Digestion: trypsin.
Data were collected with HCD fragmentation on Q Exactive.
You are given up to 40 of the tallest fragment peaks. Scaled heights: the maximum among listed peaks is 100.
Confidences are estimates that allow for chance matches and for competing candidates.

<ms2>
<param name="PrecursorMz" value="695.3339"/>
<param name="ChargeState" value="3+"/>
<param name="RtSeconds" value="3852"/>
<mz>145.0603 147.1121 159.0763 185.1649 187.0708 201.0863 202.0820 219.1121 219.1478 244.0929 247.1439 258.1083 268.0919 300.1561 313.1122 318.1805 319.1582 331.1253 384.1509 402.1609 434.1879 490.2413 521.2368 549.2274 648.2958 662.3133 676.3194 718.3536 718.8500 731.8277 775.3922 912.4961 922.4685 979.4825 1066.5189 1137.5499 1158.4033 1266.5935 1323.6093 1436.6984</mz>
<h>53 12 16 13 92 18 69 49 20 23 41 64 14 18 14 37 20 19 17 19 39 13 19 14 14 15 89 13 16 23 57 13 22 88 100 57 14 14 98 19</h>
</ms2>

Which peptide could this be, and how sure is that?
1. SGGEAFVLGEASGFVK[+114.0429]DGDK [99%]

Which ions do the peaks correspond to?
y1 147.1121 | y3 319.1582 | y4 434.1879 | y5 676.3194 | y6 775.3922 | y7 922.4685 | y8 979.4825 | y8++ 490.2413 | y9 1066.5189 | y10 1137.5499 | y11 1266.5935 | y12 1323.6093 | y12++ 662.3133 | y13 1436.6984 | y13++ 718.8500 | b2 145.0603 | b3 202.0820 | b4 331.1253 | b5 402.1609 | b6 549.2274 | b7 648.2958 | b4-H2O 313.1122 | b5-H2O 384.1509 | a6 521.2368 | internal-AS 159.0763 | internal-GE 187.0708 | internal-EA 201.0863 | internal-AF 219.1121 | internal-FV-CO 219.1478 | internal-GGE 244.0929 | internal-FV 247.1439 | internal-GEA 258.1083 | internal-LGE 300.1561 | internal-AFV 318.1805

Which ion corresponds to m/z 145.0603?
Peak m/z 145.0603 -> b2: the first 2 residues (SG), charge 1+.

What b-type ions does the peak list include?
b2, b3, b4, b5, b6 and b7.